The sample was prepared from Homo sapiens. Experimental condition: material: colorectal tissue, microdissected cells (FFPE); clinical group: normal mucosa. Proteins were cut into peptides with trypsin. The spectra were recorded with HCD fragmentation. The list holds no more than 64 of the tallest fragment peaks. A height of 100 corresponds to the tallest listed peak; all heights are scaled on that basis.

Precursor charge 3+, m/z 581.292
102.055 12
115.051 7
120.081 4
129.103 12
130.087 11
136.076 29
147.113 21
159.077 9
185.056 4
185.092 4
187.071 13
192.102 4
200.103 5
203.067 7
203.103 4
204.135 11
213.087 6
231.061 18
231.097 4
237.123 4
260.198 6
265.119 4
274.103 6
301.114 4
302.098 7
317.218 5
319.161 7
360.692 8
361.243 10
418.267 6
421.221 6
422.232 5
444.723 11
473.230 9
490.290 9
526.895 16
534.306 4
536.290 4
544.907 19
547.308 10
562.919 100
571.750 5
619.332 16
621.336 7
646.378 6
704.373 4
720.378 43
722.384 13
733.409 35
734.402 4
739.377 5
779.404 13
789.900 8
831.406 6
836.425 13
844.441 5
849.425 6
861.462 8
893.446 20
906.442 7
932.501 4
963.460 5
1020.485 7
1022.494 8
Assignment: YTRISTGGGETEETLK
Match confidence: 99%
Elemental formula: C73H120N20O29; Monoisotopic mass: 1740.8530 Da; Protein match: Periostin (POSTN, Q15063); Location: 762-777; Residues whose order the peaks leave open: none
Peaks accounted for:
102.055 12 immonium E
115.051 7 GG internal
120.081 4 unassigned
129.103 12 y1-H2O
130.087 11 y1-NH3
136.076 29 immonium Y
147.113 21 y1
159.077 9 TG internal
185.056 4 unassigned
185.092 4 unassigned
187.071 13 GE internal
192.102 4 unassigned
200.103 5 unassigned
203.067 7 unassigned
203.103 4 ET-CO internal
204.135 11 unassigned
213.087 6 ET-H2O internal
231.061 18 unassigned
231.097 4 ET internal
237.123 4 a2
260.198 6 y2
265.119 4 b2
274.103 6 unassigned
301.114 4 GGGE internal
302.098 7 unassigned
317.218 5 unassigned
319.161 7 unassigned
360.692 8 y6²⁺
361.243 10 y3
418.267 6 unassigned
421.221 6 b3
422.232 5 unassigned
444.723 11 y8-H2O²⁺
473.230 9 y9-H2O²⁺
490.290 9 y4
526.895 16 unassigned
534.306 4 b4
536.290 4 unassigned
544.907 19 unassigned
547.308 10 unassigned
562.919 100 unassigned
571.750 5 unassigned
619.332 16 y5
621.336 7 b5
646.378 6 unassigned
704.373 4 b6-H2O
720.378 43 y6
722.384 13 b6
733.409 35 unassigned
734.402 4 unassigned
739.377 5 y14²⁺
779.404 13 b7
789.900 8 y15²⁺
831.406 6 y7-H2O
836.425 13 b8
844.441 5 unassigned
849.425 6 y7
861.462 8 unassigned
893.446 20 b9
906.442 7 y8
932.501 4 unassigned
963.460 5 y9
1020.485 7 y10
1022.494 8 b10